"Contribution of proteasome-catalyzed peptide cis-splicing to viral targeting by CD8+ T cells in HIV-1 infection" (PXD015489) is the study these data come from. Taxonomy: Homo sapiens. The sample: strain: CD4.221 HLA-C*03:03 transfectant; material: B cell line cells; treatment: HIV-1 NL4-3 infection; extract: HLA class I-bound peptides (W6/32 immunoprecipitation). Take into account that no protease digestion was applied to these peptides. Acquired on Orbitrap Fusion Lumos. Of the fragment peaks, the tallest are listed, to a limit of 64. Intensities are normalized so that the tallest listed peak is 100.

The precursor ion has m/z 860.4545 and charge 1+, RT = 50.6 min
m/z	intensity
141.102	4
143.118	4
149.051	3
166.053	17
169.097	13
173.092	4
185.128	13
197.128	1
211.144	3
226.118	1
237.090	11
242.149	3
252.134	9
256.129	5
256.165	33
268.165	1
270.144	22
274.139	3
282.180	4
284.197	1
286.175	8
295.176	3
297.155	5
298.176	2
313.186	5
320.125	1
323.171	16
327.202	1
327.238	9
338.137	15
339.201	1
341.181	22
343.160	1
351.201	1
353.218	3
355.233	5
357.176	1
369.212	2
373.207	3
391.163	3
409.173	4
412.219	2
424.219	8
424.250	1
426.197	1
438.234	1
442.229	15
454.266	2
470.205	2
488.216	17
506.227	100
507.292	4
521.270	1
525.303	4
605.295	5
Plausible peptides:
* IAAVPATAM(ox) [0.99]
Modified residues: oxidation on M9
Error: -0.1 ppm
Share of listed intensity explained: 77%
Protein: Fatty acid synthase (FASN, P49327)
Residues: 457-465
Taxon: Homo sapiens
Measured neutral mass: 859.447 Da
Fragment assignments: y1 at 166.053; y2 at 237.090; y3 at 338.137; y4 at 409.173; y5 at 506.227; y6 at 605.295; b2 at 185.128; b3 at 256.165; b4 at 355.233; y2-CH4SO at 173.092; y3-CH4SO at 274.139; y3-H2O at 320.125; y4-H2O at 391.163; y5-CH4SO at 442.229; y5-H2O at 488.216; a4 at 327.238; int. PA-CO at 141.102; int. PA at 169.097; int. VP at 197.128; int. AAV at 242.149; int. PAT-H2O at 252.134; int. AVP at 268.165; int. PAT at 270.144; int. AAVP at 339.201; int. PATA at 341.181; int. VPAT at 369.212